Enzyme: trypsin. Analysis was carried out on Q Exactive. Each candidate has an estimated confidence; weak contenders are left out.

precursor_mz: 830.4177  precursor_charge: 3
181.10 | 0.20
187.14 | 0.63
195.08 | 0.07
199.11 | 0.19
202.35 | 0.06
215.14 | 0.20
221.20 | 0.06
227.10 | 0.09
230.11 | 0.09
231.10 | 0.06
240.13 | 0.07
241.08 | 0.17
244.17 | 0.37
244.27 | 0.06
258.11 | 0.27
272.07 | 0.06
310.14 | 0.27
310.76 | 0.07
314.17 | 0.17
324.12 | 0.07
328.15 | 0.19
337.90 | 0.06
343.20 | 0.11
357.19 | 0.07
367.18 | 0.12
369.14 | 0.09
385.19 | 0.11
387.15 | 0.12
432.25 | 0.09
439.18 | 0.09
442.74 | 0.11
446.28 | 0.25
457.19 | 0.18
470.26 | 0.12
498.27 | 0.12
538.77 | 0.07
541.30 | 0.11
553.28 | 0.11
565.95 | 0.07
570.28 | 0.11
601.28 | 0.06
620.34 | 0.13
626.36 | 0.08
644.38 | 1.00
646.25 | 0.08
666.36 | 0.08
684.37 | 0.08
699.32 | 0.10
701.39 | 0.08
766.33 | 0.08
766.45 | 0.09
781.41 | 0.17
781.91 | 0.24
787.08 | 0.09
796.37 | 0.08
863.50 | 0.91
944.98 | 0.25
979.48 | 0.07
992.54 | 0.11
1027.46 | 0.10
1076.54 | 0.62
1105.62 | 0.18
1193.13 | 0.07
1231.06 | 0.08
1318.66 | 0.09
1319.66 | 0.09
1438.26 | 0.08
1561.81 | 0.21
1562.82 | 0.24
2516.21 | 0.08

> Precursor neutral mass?
Take the m/z, subtract 1.00728, multiply what remains by 3, and you get 2488.231 Da.

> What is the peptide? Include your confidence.
TLQEEPTEPETELEPPKAPEPK (99%)

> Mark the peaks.
187.14 a(2), 215.14 b(2), 244.17 y(2), 310.14 internal-EPT-H2O, 328.15 internal-EPT, 343.20 b(3), 369.14 internal-QEE-H2O, 387.15 internal-QEE, 432.25 y(8)++, 457.19 internal-EEPT, 470.26 y(4), 541.30 y(5), 570.28 internal-PETEL, 601.28 b(5), 620.34 internal-PPKAPE, 699.32 internal-PETELE, 766.45 y(7), 781.41 y(14)++, 781.91 y(14)++ iso1, 863.50 y(8), 944.98 y(17)++, 992.54 y(9), 1105.62 y(10), 1561.81 y(14), 1562.82 y(14) iso1

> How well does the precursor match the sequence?
Expected m/z 830.4146; deviation +3.7 ppm.

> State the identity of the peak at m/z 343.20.
The signal at m/z 343.20 is annotated b(3): the first 3 residues (TLQ), charge 1+.